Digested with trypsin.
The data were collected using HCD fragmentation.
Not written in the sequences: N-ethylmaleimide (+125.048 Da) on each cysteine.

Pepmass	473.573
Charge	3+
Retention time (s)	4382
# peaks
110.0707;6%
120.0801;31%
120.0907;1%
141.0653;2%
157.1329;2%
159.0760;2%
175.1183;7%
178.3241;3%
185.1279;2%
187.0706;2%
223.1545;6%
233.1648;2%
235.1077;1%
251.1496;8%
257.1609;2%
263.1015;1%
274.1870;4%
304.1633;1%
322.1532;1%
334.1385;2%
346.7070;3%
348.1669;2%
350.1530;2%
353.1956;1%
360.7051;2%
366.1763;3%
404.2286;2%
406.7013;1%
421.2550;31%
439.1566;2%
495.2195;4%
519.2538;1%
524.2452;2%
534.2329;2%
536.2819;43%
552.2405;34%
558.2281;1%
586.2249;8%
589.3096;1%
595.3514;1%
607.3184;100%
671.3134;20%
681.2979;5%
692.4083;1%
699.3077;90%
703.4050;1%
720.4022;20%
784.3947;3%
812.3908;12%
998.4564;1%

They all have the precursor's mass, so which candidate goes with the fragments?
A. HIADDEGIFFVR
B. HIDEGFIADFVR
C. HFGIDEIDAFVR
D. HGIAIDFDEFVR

B.

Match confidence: confident, 99%
Fragment ions: 110.07 H immonium, 120.08 F immonium, 157.13 internal IA-CO, 159.08 internal EG-CO, 175.12 y_1, 185.13 internal IA, 187.07 internal EG, 223.15 a_2, 235.11 internal DF-CO, 251.15 b_2, 257.16 y_2-NH3, 263.10 internal DF, 274.19 y_2, 304.16 y_5(2+), 334.14 internal EGF, 348.17 b_3-H2O, 360.71 y_6(2+), 366.18 b_3, 404.23 y_3-NH3, 406.70 b_7(2+), 421.26 y_3, 495.22 b_4, 519.25 y_4-NH3, 524.25 a_5, 534.23 b_5-H2O, 536.28 y_4, 552.24 b_5, 589.31 y_5-H2O, 607.32 y_5, 671.31 a_6, 681.30 b_6-H2O, 699.31 b_6, 720.40 y_6, 784.39 a_7, 812.39 b_7, 998.46 b_9